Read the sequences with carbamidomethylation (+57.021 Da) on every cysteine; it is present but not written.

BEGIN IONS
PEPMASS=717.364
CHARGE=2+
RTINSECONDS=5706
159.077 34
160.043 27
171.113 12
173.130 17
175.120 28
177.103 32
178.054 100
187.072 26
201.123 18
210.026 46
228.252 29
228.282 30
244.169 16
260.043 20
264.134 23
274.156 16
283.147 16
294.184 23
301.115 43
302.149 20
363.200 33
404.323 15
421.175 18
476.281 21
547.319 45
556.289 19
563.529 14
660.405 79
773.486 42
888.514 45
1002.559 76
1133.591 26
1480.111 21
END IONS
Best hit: DANMNDILALTSR (confidence 0.90)
Mods: none | Theoretical neutral mass: 1432.6980 Da | Matched intensity: 48% | Bond coverage: 10 of 12
Fragment ions:
159.077 → a2
175.120 → y1
187.072 → b2
301.115 → b3
363.200 → y3
476.281 → y4
547.319 → y5
660.405 → y6
773.486 → y7
888.514 → y8
1002.559 → y9
1133.591 → y10

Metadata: The origin of the sample is Temnothorax nylanderi. Proteolysis: trypsin. MS/MS on Q Exactive HF, fragmentation by HCD.